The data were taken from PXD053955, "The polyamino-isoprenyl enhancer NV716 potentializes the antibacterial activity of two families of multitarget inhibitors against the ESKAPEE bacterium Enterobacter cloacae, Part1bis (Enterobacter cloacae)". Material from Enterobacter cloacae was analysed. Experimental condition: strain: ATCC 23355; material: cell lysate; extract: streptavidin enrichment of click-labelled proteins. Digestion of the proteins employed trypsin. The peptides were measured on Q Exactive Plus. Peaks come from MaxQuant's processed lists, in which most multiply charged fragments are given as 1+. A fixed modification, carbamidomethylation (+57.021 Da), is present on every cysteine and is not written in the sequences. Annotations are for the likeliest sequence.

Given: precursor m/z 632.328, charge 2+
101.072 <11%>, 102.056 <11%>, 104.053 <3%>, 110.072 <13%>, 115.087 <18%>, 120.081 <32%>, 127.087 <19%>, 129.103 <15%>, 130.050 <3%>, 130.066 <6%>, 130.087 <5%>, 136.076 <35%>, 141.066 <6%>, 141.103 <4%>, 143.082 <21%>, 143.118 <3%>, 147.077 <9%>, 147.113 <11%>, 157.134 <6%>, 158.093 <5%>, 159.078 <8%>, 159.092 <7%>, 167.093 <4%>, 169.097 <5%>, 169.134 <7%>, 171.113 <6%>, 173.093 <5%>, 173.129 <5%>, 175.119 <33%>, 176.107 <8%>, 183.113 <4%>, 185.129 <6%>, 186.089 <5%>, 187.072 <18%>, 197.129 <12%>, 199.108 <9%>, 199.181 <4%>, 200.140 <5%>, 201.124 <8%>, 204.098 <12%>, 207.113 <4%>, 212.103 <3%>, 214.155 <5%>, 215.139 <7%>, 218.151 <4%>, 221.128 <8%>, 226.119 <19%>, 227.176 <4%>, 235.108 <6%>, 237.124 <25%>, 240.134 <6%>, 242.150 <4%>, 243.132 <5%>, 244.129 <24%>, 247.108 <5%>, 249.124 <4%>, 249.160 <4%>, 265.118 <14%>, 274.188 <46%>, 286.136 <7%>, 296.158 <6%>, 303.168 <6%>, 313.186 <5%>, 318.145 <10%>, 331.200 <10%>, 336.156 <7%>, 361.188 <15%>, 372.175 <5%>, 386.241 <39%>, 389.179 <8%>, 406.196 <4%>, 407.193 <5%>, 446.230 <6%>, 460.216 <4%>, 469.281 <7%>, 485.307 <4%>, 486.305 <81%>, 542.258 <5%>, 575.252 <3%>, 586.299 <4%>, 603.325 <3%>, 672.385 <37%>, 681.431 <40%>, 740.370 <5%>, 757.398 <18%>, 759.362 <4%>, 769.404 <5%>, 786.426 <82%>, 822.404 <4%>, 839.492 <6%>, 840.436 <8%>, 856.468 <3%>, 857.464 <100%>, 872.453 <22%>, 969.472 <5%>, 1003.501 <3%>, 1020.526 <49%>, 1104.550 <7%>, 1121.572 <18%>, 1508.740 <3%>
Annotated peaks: 175.119 = y1, 486.305 = y4, 672.385 = y5, 786.426 = y6, 857.464 = y7, 1020.526 = y8, 1121.572 = y9, 143.082 = b2, 244.129 = b3, 407.193 = b4, 158.093 = y1-NH3, 469.281 = y4-NH3, 769.404 = y6-NH3, 840.436 = y7-NH3, 1003.501 = y8-NH3, 1104.550 = y9-NH3, 226.119 = b3-H2O, 389.179 = b4-H2O, 460.216 = b5-H2O, 575.252 = b6-NH3, 115.087 = a2, 171.113 = internal PT-CO, 173.093 = internal AT, 186.089 = internal AN, 197.129 = internal TL-H2O, 199.108 = internal PT, 207.113 = internal YA-CO, 215.139 = internal TL, 235.108 = internal YA, 237.124 = internal TY-CO, 247.108 = internal TY-H2O, 265.118 = internal TY, 318.145 = internal ATY-H2O, 336.156 = internal ATY, 136.076 = immonium Y, 159.092 = immonium W
Best match: AATYANWPTLR - very strong
Modified residues: none
Elemental formula: C58H86N16O16
Theoretical neutral mass: 1262.6408 Da
Explained intensity: 55%
Bond coverage: 7 of 10
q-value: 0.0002